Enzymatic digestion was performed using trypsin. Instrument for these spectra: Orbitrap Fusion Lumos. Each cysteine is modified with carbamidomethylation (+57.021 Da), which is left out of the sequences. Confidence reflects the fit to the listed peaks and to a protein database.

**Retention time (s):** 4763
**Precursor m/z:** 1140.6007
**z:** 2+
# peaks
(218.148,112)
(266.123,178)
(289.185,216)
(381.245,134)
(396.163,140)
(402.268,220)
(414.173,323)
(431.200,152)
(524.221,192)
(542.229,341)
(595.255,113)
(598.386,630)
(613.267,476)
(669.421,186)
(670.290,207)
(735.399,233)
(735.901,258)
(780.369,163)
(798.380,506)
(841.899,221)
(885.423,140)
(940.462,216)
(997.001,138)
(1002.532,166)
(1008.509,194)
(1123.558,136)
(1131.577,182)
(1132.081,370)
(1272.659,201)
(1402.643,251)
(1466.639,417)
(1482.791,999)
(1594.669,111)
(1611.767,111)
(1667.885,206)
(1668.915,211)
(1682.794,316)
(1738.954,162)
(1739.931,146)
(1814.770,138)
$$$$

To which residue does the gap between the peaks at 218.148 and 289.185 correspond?
The observed gap, 71.037, agrees with the residue mass of alanine (A), 71.037.

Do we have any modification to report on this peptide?
Negative.

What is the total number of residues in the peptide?
It contains 21 residues.

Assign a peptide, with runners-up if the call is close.
EFHQAGKPIGLCCIAPVLAAK, probability 0.99

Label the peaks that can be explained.
218.15 (y2); 266.12 (int. HQ); 289.19 (y3); 381.25 (int. PIGL); 396.16 (b3-H2O); 402.27 (y4); 414.17 (b3); 524.22 (b4-H2O); 542.23 (b4); 595.26 (b5-H2O); 598.39 (y6); 613.27 (b5); 669.42 (y7); 670.29 (b6); 780.37 (b7-H2O); 798.38 (b7); 841.90 (b15 2+); 1002.53 (y19 2+); 1008.51 (b9); 1131.58 (p-H2O 2+); 1132.08 (p-NH3 2+); 1272.66 (y12); 1482.79 (y14); 1611.77 (b14); 1682.79 (b15); 1738.95 (y17)